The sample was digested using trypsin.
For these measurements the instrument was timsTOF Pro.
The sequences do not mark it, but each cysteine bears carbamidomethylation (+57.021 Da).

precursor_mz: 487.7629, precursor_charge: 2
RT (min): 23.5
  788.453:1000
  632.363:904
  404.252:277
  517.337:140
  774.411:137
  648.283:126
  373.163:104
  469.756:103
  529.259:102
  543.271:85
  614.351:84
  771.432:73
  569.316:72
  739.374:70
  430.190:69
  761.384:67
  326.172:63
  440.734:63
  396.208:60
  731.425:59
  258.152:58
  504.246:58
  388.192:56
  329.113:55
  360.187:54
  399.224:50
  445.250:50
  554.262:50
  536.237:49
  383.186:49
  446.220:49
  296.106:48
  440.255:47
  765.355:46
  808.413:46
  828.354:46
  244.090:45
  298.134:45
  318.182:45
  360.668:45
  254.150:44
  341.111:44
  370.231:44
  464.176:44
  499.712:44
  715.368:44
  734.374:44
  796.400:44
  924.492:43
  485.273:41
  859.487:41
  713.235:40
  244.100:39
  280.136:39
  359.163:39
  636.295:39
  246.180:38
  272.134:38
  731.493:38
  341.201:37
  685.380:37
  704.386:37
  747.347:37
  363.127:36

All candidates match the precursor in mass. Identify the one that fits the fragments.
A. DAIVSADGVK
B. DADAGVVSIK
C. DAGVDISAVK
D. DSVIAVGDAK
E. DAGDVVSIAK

Final answer: C, DAGVDISAVK. Compare the matched b and y ions: 4 for A, 2 for B, 8 for C, 1 for D and 5 for E.

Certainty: 0.99
Ion assignments: 244.090 b3; 246.180 y2; 404.252 y4; 517.337 y5; 614.351 y6-H2O; 632.363 y6; 731.425 y7; 771.432 y8-NH3; 788.453 y8; 859.487 y9